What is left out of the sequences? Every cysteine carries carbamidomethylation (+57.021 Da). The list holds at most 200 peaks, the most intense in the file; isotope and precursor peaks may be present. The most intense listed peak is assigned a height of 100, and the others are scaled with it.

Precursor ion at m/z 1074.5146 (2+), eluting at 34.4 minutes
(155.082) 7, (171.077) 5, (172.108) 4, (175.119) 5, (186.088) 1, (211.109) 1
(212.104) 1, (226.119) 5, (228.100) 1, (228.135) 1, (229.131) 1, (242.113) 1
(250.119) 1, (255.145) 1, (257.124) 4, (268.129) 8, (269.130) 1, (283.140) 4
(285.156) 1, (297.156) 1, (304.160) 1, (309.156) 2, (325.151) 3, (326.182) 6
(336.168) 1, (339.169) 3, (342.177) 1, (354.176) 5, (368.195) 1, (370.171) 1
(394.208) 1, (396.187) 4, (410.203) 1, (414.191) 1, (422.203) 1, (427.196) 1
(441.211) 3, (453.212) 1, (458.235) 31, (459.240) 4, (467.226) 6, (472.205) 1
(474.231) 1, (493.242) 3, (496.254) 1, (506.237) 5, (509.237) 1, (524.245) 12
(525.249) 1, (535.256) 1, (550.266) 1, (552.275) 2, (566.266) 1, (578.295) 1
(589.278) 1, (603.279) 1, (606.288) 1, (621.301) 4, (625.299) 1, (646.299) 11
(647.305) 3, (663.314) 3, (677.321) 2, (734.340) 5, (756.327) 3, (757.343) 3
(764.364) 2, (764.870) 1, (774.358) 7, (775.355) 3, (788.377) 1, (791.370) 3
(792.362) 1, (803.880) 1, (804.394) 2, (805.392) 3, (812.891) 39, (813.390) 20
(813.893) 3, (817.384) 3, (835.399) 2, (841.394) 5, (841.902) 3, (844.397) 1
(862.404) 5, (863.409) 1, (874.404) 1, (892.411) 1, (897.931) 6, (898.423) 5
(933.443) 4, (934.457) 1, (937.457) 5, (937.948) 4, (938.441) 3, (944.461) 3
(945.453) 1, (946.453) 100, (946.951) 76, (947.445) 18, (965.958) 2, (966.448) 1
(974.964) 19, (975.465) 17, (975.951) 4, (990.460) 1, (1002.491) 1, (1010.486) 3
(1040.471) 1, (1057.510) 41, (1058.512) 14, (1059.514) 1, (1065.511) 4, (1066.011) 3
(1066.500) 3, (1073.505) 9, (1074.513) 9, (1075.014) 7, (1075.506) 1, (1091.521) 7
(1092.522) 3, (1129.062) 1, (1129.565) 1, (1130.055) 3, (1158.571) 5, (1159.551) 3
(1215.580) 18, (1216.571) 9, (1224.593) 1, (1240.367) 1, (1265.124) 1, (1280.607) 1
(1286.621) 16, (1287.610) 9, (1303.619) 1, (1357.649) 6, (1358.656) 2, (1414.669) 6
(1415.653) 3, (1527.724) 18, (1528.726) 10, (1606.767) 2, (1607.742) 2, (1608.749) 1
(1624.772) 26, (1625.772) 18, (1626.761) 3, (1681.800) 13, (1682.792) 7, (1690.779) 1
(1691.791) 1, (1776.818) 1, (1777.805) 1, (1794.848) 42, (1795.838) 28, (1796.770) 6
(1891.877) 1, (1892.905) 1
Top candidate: GAAGPP[+15.9949]GPP[+15.9949]GAAGTP[+15.9949]GLQGMPGER
ID confidence: 90%
Modifications: oxidation on P6, oxidation on P9 and oxidation on P15
Chemical formula: C89H142N28O32S
Theoretical neutral mass: 2147.0066 Da
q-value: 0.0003
Protein: Collagen alpha-1(III) chain (COL3A1, P02461)
Organism: Homo sapiens
Precursor neutral mass: 2147.015 Da
Order taken from the database: G1-A2, G16-L17, P21-G22
Peak assignments: y1 at 175.119, y2 at 304.160, y4 at 458.235, y5 at 589.278, y6 at 646.299, y7 at 774.358, y9 at 944.461, y10 at 1057.510, y11 at 1158.571, y12 at 1215.580, y13 at 1286.621, y14 at 1357.649, y15 at 1414.669, y16 at 1527.724, y16^2 at 764.364, y17 at 1624.772, y17^2 at 812.891, y18 at 1681.800, y18^2 at 841.394, y19 at 1794.848, y19^2 at 897.931, y20 at 1891.877, y20^2 at 946.453, y21^2 at 974.964, y22^2 at 1010.486, b4 at 257.124, b5 at 354.176, b6 at 467.226, b7 at 524.245, b8 at 621.301, b9 at 734.340, b10 at 791.370, b11 at 862.404, b12 at 933.443, b13 at 990.460, b14 at 1091.521, b20 at 1690.779, y4-NH3 at 441.211, y10-NH3 at 1040.471, y17-H2O at 1606.767, y17-NH3 at 1607.742, y17-H2O^2 at 803.880, y19-H2O at 1776.818, y20-H2O^2 at 937.457, y21-H2O^2 at 965.958, b5-H2O at 336.168, b7-H2O at 506.237, b11-H2O at 844.397, a3 at 172.108, a4 at 229.131, a5 at 326.182, a7 at 496.254, prec-H2O^2 at 1065.511, prec^2 at 1074.513, int GP at 155.082, int P[+15.9949]G at 171.077, int QG at 186.088, int PP[+15.9949] at 211.109, int AGP at 226.119, int P[+15.9949]GA at 242.113, int GPP[+15.9949] at 268.129, int AAGP at 297.156, int GPP[+15.9949]G at 325.151, int AGPP[+15.9949] at 339.169, int P[+15.9949]GAAG at 370.171, int PP[+15.9949]GAA at 410.203, int P[+15.9949]GPP[+15.9949]GA at 509.237, int GPP[+15.9949] iso1 at 269.130, y4 iso1 at 459.240, b7 iso1 at 525.249, y6 iso1 at 647.305, y16^2 iso1 at 764.870, y7 iso1 at 775.355, y17^2 iso1 at 813.390, y17^2 iso2 at 813.893, y18^2 iso1 at 841.902, b11 iso1 at 863.409, y20^2 iso1 at 946.951, y20^2 iso2 at 947.445, y21^2 iso1 at 975.465, y10 iso1 at 1058.512, y10 iso2 at 1059.514, prec-H2O^2 iso1 at 1066.011, prec^2 iso1 at 1075.014, prec^2 iso2 at 1075.506, b14 iso1 at 1092.522, y14 iso1 at 1358.656, y16 iso1 at 1528.726, y17-NH3 iso1 at 1608.749, y17 iso1 at 1625.772, y18 iso1 at 1682.792, b20 iso1 at 1691.791, y19 iso1 at 1795.838

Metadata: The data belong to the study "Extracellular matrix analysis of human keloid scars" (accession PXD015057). Origin (species): Homo sapiens. Conditions of this sample: material: dermis (de-epithelialized skin); extract: 4 M guanidine hydrochloride (integral ECM fraction). Cleaved with trypsin. Recorded on Q Exactive.